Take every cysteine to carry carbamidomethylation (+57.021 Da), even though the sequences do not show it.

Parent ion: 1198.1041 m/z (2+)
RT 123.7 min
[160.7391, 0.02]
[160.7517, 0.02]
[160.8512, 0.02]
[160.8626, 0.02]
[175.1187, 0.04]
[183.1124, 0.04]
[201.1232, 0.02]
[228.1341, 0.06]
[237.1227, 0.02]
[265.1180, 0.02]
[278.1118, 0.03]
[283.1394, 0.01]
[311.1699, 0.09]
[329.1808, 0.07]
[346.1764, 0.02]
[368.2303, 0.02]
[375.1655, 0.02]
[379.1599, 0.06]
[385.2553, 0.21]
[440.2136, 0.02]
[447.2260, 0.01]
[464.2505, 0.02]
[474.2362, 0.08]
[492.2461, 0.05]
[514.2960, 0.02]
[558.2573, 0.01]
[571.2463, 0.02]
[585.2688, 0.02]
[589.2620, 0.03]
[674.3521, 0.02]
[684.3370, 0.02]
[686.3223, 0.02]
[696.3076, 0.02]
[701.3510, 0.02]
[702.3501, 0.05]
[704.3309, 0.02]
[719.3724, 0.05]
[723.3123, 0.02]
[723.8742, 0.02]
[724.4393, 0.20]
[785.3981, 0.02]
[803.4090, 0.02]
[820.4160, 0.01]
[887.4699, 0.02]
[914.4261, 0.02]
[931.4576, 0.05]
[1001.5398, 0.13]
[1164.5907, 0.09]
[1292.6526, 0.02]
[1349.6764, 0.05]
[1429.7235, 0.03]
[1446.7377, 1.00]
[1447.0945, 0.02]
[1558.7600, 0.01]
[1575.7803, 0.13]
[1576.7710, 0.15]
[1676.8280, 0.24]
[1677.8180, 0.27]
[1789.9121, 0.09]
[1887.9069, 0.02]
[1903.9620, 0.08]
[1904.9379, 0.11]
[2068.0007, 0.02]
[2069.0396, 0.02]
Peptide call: GAVTYNLTEPGQYGGYPLEPLR
Certainty: high
Mods: none
Calculated mass: 2394.1856 Da
Matched intensity: 87%
Source protein: UDP-3-O-acylglucosamine N-acyltransferase (lpxD, Q6MPA8)
Neutral mass: 2394.194 Da
Order not shown by the fragments: G1-V3, G14-Y16, P17-L18, P20-L21
Labelled peaks:
[160.7391, 0.02] ?
[160.7517, 0.02] ?
[160.8512, 0.02] ?
[160.8626, 0.02] ?
[175.1187, 0.04] y1
[183.1124, 0.04] int. VT-H2O
[201.1232, 0.02] int. VT
[228.1341, 0.06] b3
[237.1227, 0.02] int. TY-CO
[265.1180, 0.02] int. TY
[278.1118, 0.03] int. YN
[283.1394, 0.01] int. PGQ
[311.1699, 0.09] b4-H2O
[329.1808, 0.07] b4
[346.1764, 0.02] ?
[368.2303, 0.02] y3-NH3
[375.1655, 0.02] int. GGYP
[379.1599, 0.06] int. TYN
[385.2553, 0.21] y3
[440.2136, 0.02] ?
[447.2260, 0.01] ?
[464.2505, 0.02] a5
[474.2362, 0.08] b5-H2O
[492.2461, 0.05] b5
[514.2960, 0.02] y4
[558.2573, 0.01] ?
[571.2463, 0.02] ?
[585.2688, 0.02] ?
[589.2620, 0.03] b6-NH3
[674.3521, 0.02] ?
[684.3370, 0.02] ?
[686.3223, 0.02] ?
[696.3076, 0.02] ?
[701.3510, 0.02] b7-H2O
[702.3501, 0.05] b7-NH3
[704.3309, 0.02] ?
[719.3724, 0.05] b7
[723.3123, 0.02] ?
[723.8742, 0.02] y13 2+
[724.4393, 0.20] y6
[785.3981, 0.02] ?
[803.4090, 0.02] ?
[820.4160, 0.01] b8
[887.4699, 0.02] ?
[914.4261, 0.02] ?
[931.4576, 0.05] b9-H2O
[1001.5398, 0.13] y9
[1164.5907, 0.09] y10
[1292.6526, 0.02] y11
[1349.6764, 0.05] y12
[1429.7235, 0.03] y13-NH3
[1446.7377, 1.00] y13
[1447.0945, 0.02] ?
[1558.7600, 0.01] y14-NH3
[1575.7803, 0.13] y14
[1576.7710, 0.15] y14 iso1
[1676.8280, 0.24] y15
[1677.8180, 0.27] y15 iso1
[1789.9121, 0.09] y16
[1887.9069, 0.02] ?
[1903.9620, 0.08] y17
[1904.9379, 0.11] ?
[2068.0007, 0.02] ?
[2069.0396, 0.02] ?

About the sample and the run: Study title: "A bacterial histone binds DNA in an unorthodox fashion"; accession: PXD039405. Recorded for this sample: organism: Bdellovibrio bacteriovorus; material: cells; extract: whole cell extract; method: Q Exactive, HCD, 120 min gradient. Proteins were subjected to digestion with trypsin. Precursors were fragmented using HCD.